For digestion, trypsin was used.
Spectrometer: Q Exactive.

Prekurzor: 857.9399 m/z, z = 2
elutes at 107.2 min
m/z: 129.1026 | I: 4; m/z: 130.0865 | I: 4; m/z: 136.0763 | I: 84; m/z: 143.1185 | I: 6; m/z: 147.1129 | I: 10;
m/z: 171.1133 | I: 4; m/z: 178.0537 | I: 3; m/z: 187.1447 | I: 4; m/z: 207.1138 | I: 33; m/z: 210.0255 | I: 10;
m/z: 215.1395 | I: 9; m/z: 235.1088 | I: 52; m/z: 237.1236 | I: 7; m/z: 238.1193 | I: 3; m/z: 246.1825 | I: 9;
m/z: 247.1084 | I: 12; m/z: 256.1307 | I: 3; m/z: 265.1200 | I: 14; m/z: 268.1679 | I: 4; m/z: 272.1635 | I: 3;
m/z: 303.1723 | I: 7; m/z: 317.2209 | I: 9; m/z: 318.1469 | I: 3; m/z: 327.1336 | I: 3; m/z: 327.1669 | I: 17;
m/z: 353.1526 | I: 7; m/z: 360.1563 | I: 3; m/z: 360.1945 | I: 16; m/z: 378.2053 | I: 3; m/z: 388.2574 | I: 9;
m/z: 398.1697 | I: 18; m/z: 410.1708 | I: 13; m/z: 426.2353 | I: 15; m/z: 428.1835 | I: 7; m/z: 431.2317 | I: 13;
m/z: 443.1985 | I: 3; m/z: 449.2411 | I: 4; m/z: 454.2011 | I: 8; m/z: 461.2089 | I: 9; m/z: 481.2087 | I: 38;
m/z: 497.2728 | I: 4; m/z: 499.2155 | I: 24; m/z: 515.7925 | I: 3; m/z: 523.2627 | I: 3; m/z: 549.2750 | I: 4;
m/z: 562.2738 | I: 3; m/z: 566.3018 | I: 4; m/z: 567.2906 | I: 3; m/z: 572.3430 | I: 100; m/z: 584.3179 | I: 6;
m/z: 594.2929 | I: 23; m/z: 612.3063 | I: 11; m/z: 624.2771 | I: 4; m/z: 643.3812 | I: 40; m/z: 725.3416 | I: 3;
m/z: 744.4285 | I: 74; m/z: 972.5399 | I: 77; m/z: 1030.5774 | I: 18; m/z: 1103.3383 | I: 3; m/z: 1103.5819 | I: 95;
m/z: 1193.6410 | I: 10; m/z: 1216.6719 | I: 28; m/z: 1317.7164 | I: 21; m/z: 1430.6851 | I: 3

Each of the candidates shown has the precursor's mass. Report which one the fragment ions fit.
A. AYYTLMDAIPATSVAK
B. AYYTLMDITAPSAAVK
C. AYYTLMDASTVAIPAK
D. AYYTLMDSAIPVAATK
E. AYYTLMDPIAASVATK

Final answer: B, AYYTLMDITAPSAAVK.

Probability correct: 99%
Peak assignments: 129.1026 = y1-H2O | 130.0865 = y1-NH3 | 136.0763 = Imm-Y | 143.1185 = internal AV-CO | 147.1129 = y1 | 171.1133 = internal AV | 187.1447 = internal TL-CO | 207.1138 = a2 | 215.1395 = internal TL | 235.1088 = b2 | 237.1236 = internal YT-CO | 238.1193 = internal APS-H2O | 246.1825 = y2 | 247.1084 = internal YT-H2O | 256.1307 = internal APS | 265.1200 = internal YT | 317.2209 = y3 | 327.1336 = internal YY | 327.1669 = internal APSA | 360.1945 = internal YTL-H2O | 378.2053 = internal YTL | 388.2574 = y4 | 398.1697 = b3 | 410.1708 = internal YYT-H2O | 426.2353 = internal PSAAV | 428.1835 = internal YYT | 461.2089 = internal TLMD | 481.2087 = b4-H2O | 572.3430 = y6 | 594.2929 = b5-H2O | 612.3063 = b5 | 643.3812 = y7 | 725.3416 = b6-H2O | 744.4285 = y8 | 972.5399 = y10 | 1103.5819 = y11 | 1216.6719 = y12 | 1317.7164 = y13